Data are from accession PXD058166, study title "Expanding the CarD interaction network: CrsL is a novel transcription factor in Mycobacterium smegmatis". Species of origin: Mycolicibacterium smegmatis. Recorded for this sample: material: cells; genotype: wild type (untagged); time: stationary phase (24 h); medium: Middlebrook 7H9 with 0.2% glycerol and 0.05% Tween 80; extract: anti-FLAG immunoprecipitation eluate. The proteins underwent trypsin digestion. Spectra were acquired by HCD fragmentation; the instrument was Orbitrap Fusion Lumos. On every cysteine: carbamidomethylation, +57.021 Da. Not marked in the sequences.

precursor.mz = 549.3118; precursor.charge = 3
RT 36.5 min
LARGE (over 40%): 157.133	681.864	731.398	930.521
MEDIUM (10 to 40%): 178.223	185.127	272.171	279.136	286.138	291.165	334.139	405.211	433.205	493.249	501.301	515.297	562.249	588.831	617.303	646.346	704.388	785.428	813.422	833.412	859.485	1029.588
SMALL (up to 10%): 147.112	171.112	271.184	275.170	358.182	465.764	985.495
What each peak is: y1 at 147.112, a2 at 157.133, internal VA at 171.112, b2 at 185.127, internal VAD at 286.138, y3 at 291.165, internal ADF at 334.139, internal VADF at 433.205, y9^2 at 465.764, y5 at 501.301, y10^2 at 515.297, y11^2 at 588.831, y12^2 at 646.346, y13^2 at 681.864, y14^2 at 731.398, y8 at 859.485, y9 at 930.521, y10 at 1029.588
Candidate sequences:
1. AIVADFVATKEPIGSK 0.99
Calculated monoisotopic mass: 1644.9087 Da
Matched intensity: 68%
Cleavages seen: 10 of 15
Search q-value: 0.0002
Source protein: Heat-inducible transcription repressor HrcA (hrcA, A0R0T9)
Location: 14-29
Species: Mycolicibacterium smegmatis
Observed mass: 1644.914 Da
Stretches of unproven order: A1-I2, T9-E11, P12-I13, G14-S15